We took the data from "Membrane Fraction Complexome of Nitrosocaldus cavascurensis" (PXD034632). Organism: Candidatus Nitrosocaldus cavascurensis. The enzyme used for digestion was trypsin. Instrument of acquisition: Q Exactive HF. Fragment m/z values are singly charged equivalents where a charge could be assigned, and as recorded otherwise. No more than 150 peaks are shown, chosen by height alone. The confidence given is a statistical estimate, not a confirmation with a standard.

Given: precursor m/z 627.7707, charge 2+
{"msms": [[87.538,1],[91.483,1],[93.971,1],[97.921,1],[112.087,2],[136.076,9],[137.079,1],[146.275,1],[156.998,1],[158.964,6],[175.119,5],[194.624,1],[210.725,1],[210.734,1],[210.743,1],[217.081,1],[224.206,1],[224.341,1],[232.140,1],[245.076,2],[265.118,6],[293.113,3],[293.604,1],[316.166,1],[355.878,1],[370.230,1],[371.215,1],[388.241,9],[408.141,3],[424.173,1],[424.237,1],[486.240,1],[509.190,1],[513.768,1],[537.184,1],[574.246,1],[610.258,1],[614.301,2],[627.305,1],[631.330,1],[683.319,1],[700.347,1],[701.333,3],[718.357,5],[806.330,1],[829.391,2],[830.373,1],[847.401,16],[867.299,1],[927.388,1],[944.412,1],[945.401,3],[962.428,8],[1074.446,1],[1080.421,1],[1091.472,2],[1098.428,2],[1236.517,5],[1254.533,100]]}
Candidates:
1. YEDESGADGRR: 99%
Modifications: none; Calculated monoisotopic mass: 1253.5273 Da; Share of listed intensity explained: 87%; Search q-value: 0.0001; From protein: Putative Surface associated S-layer protein (NCAV_0187, A0A2K5AP30); Order not fixed by the main ion series: G6-D8, G9-R10
Fragment annotation: imm R-NH3 (112.09); imm Y (136.08); imm Y iso1 (137.08); y1+ (175.12); int(ES) (217.08); int(ED) (245.08); a2+ (265.12); b2+ (293.11); y6++ (316.17); y3-H2O+ (370.23); y3-NH3+ (371.22); y3+ (388.24); b3+ (408.14); y4-NH3+ (486.24); a4+ (509.19); b4+ (537.18); y6-NH3+ (614.30); y6+ (631.33); y7-H2O+ (700.35); y7-NH3+ (701.33); y7+ (718.36); y8-H2O+ (829.39); y8-NH3+ (830.37); y8+ (847.40); b8+ (867.30); y9-H2O+ (944.41); y9-NH3+ (945.40); y9+ (962.43); y10-NH3+ (1074.45); b10+ (1080.42); y10+ (1091.47); p+ (1254.53)